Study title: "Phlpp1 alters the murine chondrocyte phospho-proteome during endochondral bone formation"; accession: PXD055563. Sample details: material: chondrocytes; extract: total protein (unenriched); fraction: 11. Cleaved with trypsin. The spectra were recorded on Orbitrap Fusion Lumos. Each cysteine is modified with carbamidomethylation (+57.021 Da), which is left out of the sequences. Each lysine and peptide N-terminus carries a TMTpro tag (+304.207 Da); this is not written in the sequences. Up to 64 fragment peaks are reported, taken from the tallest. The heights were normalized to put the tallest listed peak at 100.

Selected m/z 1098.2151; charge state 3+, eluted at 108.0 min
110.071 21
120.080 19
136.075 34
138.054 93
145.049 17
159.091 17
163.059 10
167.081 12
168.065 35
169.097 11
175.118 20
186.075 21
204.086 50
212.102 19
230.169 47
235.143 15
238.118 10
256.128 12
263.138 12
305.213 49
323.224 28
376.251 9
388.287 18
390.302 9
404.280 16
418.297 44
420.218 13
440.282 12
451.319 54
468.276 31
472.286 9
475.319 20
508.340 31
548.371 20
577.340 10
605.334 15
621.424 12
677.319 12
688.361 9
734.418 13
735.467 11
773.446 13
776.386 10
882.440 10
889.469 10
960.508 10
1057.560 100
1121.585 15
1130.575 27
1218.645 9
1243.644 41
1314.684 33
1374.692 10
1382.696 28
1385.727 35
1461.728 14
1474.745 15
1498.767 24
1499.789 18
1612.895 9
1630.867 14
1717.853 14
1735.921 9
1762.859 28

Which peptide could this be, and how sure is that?
IGPGSGFSNFNPNSNPSAWPALVQEGTSR
Probability correct: 99%

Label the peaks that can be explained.
y10 at 1057.560; intact tag at 305.213; b1 at 418.297; y11 at 1243.644; y12 at 1314.684; b11 at 1382.696; y14 at 1498.767; y1 at 175.118; b2 at 475.319; imm(F) at 120.080; GPG internal at 212.102; imm(W) at 159.091; b9 at 1121.585; b12-H2O at 1461.728; b6 at 773.446; y4 at 420.218; y6 at 677.319; PSA internal at 256.128; y9 at 960.508; PSA-H2O internal at 238.118; y8 at 889.469; y7 at 776.386; a1 at 390.302

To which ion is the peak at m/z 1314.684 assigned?
m/z 1314.684 represents y12, namely the last 12 residues (AWPALVQEGTSR), charge 1+.

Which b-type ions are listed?
b1, b2, b6, b9 and b11.

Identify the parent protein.
Trinucleotide repeat-containing gene 6B protein (Tnrc6b, Q8BKI2), residues 330 to 358.

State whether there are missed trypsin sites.
Missed cleavages: none.